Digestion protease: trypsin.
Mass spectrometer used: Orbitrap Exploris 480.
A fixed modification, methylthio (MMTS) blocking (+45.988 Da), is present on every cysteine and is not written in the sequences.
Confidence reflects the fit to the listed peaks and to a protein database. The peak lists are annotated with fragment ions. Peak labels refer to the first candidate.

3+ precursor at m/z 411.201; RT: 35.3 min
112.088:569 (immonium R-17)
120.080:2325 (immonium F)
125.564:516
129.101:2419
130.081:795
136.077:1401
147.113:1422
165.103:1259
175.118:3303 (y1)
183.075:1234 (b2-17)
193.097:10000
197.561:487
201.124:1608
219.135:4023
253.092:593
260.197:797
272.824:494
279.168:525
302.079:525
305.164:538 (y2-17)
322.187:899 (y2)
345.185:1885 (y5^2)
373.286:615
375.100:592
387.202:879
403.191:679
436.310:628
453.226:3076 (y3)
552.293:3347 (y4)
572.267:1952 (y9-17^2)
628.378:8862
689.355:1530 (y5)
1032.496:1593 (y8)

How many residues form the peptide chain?
Its length is 10 residues.

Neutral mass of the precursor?
The expression (m/z − 1.00728) × 3 evaluates to 1230.581 Da.

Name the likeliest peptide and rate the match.
AQDLDHVMFR 0.99

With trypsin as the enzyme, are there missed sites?
No, none.

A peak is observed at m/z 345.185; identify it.
At m/z 345.185 the ion is y5^2, which denotes the last 5 residues (HVMFR), charge 2+.

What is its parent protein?
Phosphoacetylglucosamine mutase (EOD39_0389, A0A444U514, Acipenser ruthenus), residues 33 to 42.

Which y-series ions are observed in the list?
y1, y2, y3, y4, y5 and y8.